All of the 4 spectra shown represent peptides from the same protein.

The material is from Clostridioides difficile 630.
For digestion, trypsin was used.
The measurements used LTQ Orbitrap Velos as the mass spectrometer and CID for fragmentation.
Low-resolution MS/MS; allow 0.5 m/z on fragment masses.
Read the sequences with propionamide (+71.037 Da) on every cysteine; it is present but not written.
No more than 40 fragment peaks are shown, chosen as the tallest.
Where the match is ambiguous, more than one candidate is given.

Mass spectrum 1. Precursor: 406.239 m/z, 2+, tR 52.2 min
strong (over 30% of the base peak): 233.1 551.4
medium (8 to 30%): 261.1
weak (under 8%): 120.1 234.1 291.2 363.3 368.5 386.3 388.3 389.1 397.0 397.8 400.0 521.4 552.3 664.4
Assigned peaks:
a2+ 233.1
b2+ 261.1
y3+ 291.2
y4-H2O+ 386.3
b4+ 521.4
y5+ 551.4
y5+ isotope 552.3
Peptide call: FIFISGK
Assignment confidence: fairly confident

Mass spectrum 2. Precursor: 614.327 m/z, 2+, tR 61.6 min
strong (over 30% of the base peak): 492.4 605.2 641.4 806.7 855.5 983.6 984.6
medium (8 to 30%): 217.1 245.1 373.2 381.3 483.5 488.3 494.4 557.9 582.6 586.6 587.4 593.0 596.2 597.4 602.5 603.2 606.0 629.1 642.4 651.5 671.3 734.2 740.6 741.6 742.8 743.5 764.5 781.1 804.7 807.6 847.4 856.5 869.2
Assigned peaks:
a2+ 217.1
b2+ 245.1
b3+ 373.2
y3+ 381.3
b4+ 488.3
y8++ 492.4
y4+ 494.4
y9++ 557.9
b5+ 587.4
precursor-H2O++ 605.2
y5+ 641.4
y5+ isotope 642.4
y6+ 740.6
b7+ 847.4
y7+ 855.5
y7+ isotope 856.5
y8+ 983.6
y8+ isotope 984.6
Peptide call: LMQDVFIYAK
Assignment confidence: confident

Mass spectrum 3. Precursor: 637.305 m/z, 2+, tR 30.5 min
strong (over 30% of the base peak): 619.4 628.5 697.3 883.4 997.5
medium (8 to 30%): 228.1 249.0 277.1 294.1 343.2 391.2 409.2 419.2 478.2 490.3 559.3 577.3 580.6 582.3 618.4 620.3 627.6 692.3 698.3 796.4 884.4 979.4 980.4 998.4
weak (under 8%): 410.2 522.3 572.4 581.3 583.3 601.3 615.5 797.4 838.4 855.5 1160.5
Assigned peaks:
a2+ 249.0
b2+ 277.1
b3+ 391.2
y4+ 419.2
b4+ 478.2
y9-H2O++ 490.3
b5-H2O+ 559.3
b5+ 577.3
y5+ 582.3
y5+ isotope 583.3
precursor-H2O++ 628.5
b6+ 692.3
y6+ 697.3
y6+ isotope 698.3
y7+ 796.4
y7+ isotope 797.4
b7-NH3+ 838.4
b7+ 855.5
y8+ 883.4
y8+ isotope 884.4
y9-H2O+ 979.4
y9+ 997.5
y9+ isotope 998.4
y10+ 1160.5
Peptide call: IYNSVDYGTNK
Assignment confidence: confident

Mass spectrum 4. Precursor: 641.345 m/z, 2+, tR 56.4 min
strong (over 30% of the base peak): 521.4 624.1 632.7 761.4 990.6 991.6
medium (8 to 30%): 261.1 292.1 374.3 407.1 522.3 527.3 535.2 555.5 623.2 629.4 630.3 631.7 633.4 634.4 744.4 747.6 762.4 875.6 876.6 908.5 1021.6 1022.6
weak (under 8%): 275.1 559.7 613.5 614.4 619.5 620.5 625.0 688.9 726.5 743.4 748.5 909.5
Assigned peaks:
y2+ 261.1
b2-NH3+ 275.1
b2+ 292.1
y3+ 374.3
b3+ 407.1
y4+ 521.4
y4+ isotope 522.3
b4+ 535.2
precursor-H2O++ 632.7
y5+ 634.4
b6-H2O+ 743.4
b6-NH3+ 744.4
y6+ 747.6
y6+ isotope 748.5
b6+ 761.4
b6+ isotope 762.4
y7+ 875.6
y7+ isotope 876.6
b7+ 908.5
b7+ isotope 909.5
y8+ 990.6
y8+ isotope 991.6
b8+ 1021.6
b8+ isotope 1022.6
Peptide call: YQDQLIFINK
Assignment confidence: confident

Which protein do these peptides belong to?
Uncharacterized protein (CD630_27160, Q183F1).

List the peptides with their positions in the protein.
FIFISGK (148-154), YQDQLIFINK (250-259), LMQDVFIYAK (392-401), IYNSVDYGTNK (638-648).

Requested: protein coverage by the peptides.
They account for 38 of the protein's 663 residues (6%).